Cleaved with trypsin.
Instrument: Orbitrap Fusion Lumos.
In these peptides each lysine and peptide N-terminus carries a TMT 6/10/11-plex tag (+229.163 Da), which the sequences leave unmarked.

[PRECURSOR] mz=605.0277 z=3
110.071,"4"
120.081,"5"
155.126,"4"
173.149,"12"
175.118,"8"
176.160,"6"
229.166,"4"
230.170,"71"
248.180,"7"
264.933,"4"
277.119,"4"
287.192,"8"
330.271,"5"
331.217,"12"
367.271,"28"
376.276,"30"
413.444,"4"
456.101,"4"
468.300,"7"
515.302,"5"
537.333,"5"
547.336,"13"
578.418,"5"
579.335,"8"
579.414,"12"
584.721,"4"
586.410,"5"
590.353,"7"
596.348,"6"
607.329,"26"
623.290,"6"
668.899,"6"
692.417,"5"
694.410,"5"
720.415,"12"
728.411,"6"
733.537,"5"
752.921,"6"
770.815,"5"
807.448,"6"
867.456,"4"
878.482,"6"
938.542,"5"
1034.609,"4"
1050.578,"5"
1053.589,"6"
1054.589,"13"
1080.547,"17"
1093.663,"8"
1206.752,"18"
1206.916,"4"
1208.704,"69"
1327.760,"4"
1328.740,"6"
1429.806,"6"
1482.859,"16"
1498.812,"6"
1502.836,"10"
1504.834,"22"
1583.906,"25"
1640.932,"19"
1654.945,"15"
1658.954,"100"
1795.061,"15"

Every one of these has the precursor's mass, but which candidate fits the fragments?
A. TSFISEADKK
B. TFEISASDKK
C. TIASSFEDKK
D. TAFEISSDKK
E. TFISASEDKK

(B)
Looking at matched b and y ions, we get 6 for A, 14 for B, 6 for C, 8 for D and 6 for E.

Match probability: 99%
Fragment matches: y1 376.276; y2 733.537; y2++ 367.271; y4++ 468.300; y6 1093.663; y6++ 547.336; y7 1206.752; y9 1482.859; b1 331.217; b3 607.329; b4 720.415; b5 807.448; b6 878.482; b8 1080.547; a3 579.335; a4 692.417; Imm-F 120.081; tag ion 230.170